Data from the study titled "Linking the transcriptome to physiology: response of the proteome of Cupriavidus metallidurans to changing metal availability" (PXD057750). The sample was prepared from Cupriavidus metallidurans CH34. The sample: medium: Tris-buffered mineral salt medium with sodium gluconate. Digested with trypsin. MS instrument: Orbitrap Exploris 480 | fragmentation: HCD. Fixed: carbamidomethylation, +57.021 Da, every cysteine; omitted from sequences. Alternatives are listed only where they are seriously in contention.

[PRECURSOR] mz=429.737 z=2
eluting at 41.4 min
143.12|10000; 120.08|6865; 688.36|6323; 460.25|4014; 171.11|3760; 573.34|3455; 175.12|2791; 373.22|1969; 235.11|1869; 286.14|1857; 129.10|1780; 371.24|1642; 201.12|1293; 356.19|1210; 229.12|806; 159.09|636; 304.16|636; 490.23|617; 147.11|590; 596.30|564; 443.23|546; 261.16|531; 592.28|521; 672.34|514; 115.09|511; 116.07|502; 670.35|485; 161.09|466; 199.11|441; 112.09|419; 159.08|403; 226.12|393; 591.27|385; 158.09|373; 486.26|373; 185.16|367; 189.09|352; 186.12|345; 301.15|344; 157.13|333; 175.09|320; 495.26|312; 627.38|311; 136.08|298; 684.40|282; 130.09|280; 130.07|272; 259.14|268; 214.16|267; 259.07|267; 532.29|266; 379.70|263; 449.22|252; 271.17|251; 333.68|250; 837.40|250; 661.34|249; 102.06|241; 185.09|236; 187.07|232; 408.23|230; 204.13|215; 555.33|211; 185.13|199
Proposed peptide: GLDLSPTR
Confidence: confident, 99%
PTMs: none
Elemental formula: C36H63N11O13
Monoisotopic mass: 857.4607 Da
Matched intensity: 60%
Backbone bonds with an ion: 5 of 7
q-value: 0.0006
From protein: Carbamoyl phosphate synthase large chain (carB, Q1LLA4)
Residues: 202-209
Order taken from the database: G1-L2, P6-T7
Annotation: [(143.12, "a(2)"), (688.36, "y(6)"), (460.25, "y(4)"), (171.11, "b(2)"), (573.34, "y(5)"), (175.12, "y(1)"), (373.22, "y(3)"), (286.14, "b(3)"), (201.12, "internal LS"), (356.19, "y(3)-NH3"), (229.12, "internal LD"), (443.23, "y(4)-NH3"), (670.35, "y(6)-H2O"), (199.11, "internal PT"), (112.09, "Imm-R-NH3"), (158.09, "y(1)-NH3"), (259.14, "y(2)-NH3"), (185.09, "internal SP"), (555.33, "y(5)-H2O")]